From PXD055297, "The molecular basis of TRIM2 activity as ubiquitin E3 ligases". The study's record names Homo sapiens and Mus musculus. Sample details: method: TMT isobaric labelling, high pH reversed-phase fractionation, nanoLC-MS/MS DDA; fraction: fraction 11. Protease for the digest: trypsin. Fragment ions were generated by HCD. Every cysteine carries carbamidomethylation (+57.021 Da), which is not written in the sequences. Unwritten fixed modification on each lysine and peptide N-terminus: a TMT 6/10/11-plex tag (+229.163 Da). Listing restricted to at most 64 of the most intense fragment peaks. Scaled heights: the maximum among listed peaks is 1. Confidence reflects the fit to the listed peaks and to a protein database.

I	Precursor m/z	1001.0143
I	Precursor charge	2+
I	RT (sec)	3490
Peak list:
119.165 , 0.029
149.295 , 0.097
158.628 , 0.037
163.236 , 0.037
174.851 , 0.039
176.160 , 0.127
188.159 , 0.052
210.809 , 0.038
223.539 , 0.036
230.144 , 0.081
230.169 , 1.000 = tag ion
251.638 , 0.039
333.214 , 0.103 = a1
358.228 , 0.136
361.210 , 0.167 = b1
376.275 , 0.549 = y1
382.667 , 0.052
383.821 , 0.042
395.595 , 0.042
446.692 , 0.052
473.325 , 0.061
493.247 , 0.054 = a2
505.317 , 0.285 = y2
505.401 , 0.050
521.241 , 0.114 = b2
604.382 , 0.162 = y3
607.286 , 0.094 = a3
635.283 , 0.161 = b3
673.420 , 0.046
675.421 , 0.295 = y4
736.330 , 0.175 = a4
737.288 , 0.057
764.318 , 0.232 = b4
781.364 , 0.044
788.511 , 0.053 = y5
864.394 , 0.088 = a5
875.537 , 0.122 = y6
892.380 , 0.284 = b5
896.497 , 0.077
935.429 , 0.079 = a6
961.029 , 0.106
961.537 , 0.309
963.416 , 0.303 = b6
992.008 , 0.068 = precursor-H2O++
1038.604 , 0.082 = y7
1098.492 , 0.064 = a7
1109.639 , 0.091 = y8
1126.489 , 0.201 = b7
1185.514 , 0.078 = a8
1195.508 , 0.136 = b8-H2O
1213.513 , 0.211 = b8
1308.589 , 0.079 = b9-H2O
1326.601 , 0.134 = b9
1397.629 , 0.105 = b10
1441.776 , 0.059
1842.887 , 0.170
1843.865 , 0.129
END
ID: MCNEQAYSLAVEK (confidence 50%); else MCNEQAYSIAVEK (confidence 50%)
Mass alone cannot separate the I and L versions.